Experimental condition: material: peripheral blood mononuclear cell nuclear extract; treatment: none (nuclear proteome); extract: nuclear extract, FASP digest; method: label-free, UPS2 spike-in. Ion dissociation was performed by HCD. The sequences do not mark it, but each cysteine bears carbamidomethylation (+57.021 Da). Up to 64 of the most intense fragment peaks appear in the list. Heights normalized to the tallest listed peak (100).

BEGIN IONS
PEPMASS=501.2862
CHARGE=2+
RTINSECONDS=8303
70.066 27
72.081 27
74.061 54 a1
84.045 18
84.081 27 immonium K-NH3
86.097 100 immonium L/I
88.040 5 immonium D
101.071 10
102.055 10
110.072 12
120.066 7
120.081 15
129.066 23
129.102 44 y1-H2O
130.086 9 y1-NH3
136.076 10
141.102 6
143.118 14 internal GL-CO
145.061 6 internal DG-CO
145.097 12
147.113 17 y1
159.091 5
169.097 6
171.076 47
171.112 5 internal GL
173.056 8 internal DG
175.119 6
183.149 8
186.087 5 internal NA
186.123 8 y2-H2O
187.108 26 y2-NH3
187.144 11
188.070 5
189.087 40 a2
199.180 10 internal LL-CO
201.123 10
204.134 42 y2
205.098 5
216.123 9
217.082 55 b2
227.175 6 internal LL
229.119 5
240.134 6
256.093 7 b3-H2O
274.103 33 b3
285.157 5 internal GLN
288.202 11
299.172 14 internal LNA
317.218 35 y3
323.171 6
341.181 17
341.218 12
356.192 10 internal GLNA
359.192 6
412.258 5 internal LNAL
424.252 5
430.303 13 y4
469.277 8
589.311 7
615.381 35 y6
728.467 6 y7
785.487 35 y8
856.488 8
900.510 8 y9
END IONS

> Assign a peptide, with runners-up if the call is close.
TDGLNALLGK (almost certain)